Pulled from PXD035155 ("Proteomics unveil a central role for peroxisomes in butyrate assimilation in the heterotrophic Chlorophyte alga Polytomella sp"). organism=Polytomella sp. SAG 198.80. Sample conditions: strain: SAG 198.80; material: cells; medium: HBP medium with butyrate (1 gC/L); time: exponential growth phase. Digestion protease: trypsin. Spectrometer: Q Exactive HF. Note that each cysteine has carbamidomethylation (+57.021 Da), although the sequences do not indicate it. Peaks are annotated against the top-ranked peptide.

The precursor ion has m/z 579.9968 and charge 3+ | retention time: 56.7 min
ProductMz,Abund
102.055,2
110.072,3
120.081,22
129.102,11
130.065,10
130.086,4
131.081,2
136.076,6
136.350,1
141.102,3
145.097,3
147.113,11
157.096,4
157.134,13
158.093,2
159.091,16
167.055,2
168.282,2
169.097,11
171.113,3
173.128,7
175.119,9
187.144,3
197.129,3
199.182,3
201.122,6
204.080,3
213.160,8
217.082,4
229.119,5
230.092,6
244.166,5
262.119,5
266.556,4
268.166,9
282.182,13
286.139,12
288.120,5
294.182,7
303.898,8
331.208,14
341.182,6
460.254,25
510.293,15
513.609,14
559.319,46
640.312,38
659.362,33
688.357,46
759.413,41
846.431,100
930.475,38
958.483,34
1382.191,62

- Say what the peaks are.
  175.12 [y1], 331.21 [y3], 460.25 [y4], 559.32 [y5], 688.36 [y6], 846.43 [y8], 213.16 [b2], 158.09 [y1-NH3], 282.18 [int. LPA], 286.14 [int. LDG], 288.12 [int. SAE], 510.29 [int. PAILD], 102.06 [Imm-E]

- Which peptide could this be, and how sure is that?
  VLPAILDGLSAEVEGVR [very high, 99%]

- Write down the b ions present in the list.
  b2.

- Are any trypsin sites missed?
  Count: 0.

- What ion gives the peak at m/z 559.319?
  The signal at m/z 559.319 is annotated y5: the last 5 residues (VEGVR), charge 1+.